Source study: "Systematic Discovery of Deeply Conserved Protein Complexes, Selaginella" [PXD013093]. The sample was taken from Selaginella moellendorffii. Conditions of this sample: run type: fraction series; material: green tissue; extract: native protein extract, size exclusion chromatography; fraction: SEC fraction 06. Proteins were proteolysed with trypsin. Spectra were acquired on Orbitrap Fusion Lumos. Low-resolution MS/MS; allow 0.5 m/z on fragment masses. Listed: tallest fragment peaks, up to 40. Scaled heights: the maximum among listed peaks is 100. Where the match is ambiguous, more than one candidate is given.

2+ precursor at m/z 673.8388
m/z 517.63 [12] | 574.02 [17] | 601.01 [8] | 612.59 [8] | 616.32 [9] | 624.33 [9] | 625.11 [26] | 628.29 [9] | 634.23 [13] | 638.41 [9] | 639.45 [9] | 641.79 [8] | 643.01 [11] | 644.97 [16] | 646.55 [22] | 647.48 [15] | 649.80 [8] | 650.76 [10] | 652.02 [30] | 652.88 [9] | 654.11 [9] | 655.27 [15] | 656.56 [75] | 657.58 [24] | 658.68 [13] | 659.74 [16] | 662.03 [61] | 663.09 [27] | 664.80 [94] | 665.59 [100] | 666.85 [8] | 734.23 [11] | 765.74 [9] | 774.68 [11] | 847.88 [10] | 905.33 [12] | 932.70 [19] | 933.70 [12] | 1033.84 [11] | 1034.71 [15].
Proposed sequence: EALTSAVNYHNK - very likely, 90%
Precursor mass error: +0.3 ppm
Matched intensity: 22%
Backbone bonds with an ion: 4 of 11
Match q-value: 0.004
Annotation: 774.68 = y6, 932.70 = y8, 1033.84 = y9, 517.63 = y9(2+), 574.02 = y10(2+), 664.80 = parent-H2O(2+), 933.70 = y8 13C